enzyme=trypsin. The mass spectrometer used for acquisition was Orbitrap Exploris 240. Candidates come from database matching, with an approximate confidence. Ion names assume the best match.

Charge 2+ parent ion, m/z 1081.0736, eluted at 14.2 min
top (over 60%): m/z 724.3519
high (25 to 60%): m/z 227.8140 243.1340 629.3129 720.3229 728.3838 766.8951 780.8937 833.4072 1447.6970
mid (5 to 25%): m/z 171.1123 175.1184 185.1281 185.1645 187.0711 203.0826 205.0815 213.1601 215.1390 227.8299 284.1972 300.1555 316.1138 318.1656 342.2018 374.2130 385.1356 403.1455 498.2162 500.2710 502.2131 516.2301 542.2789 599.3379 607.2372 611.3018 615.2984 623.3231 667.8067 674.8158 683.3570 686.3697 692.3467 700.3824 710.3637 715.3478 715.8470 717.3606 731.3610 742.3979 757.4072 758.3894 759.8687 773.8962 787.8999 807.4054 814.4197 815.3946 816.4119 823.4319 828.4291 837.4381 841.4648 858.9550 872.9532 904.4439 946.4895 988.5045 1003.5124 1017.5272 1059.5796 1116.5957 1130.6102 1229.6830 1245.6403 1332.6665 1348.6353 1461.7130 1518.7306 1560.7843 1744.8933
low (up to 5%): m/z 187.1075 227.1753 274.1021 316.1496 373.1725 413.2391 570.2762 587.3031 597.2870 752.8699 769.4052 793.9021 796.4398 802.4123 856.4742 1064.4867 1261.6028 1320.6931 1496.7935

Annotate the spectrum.
m/z 724.3519: b13^2
m/z 780.8937: b14^2
m/z 728.3838: b7
m/z 1447.6970: b13
m/z 615.2984: b6
m/z 841.4648: b8
m/z 187.0711: y2-18
m/z 1560.7843: b14
m/z 284.1972: LAV internal
m/z 1116.5957: b10
m/z 318.1656: y3
m/z 837.4381: b15^2
m/z 872.9532: b16^2
m/z 403.1455: SGEE internal
m/z 205.0815: y2
m/z 710.3637: b7-18
m/z 700.3824: a7
m/z 342.2018: DIL internal
m/z 502.2131: b5
m/z 988.5045: b9
m/z 1245.6403: b11
m/z 715.8470: b13-18^2 13C
m/z 623.3231: b11^2
m/z 1744.8933: b16
m/z 1332.6665: b12
m/z 300.1555: y3-18
m/z 316.1138: GEE internal
m/z 374.2130: LIM(ox) internal
m/z 715.3478: b13-18^2
m/z 828.4291: b15-18^2
m/z 413.2391: DILA internal
m/z 274.1021: SGE internal
m/z 187.1075: b2
m/z 373.1725: b4
m/z 587.3031: a6
m/z 597.2870: b6-18
m/z 316.1496: SDI internal

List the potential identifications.
  VSGEELLIM(ox)KESDILAVLEG	near certain, 99%